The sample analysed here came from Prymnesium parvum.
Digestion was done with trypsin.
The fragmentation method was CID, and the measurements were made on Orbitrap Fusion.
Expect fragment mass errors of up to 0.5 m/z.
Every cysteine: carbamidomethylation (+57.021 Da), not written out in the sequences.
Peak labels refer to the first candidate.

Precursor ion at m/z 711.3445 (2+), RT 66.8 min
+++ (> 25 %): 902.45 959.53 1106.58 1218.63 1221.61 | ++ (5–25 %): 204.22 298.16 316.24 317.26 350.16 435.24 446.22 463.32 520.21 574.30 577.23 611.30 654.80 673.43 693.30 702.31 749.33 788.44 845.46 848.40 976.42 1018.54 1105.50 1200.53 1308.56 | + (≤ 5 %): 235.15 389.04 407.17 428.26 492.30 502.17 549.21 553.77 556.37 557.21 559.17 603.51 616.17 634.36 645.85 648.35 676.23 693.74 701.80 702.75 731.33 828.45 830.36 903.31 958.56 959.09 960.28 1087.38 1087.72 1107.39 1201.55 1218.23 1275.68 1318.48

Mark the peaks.
204.22: y2
298.16: b3-H2O
316.24: b3
317.26: y3
428.26: y4-H2O
435.24: a4
446.22: y4
463.32: b4
492.30: a5
502.17: b5-H2O
520.21: b5
549.21: a6
553.77: y11²⁺
556.37: y5-H2O
574.30: y5
577.23: b6
611.30: y12²⁺
634.36: b7
645.85: y13-H2O²⁺
654.80: y13²⁺
673.43: y6
702.31: parent-H2O²⁺
731.33: b8-H2O
749.33: b8
788.44: y7
828.45: y8-NH3
830.36: b9-H2O
845.46: y8
848.40: b9
902.45: y9
903.31: y9 isotope
958.56: b10-H2O
959.53: y10
976.42: b10
1105.50: b11
1106.58: y11
1107.39: y11 isotope
1200.53: b12-H2O
1218.63: b12
1221.61: y12
1275.68: b13
1308.56: y13

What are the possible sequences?
* ISDFGGGDVQEIGK (firm)

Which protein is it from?
ATP synthase subunit alpha (AB1Y20_004605, A0AB34IZR1), residues 87 to 100.

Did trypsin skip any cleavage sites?
There are none.

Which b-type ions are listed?
b3, b4, b5, b6, b7, b8, b9, b10, b11, b12 and b13.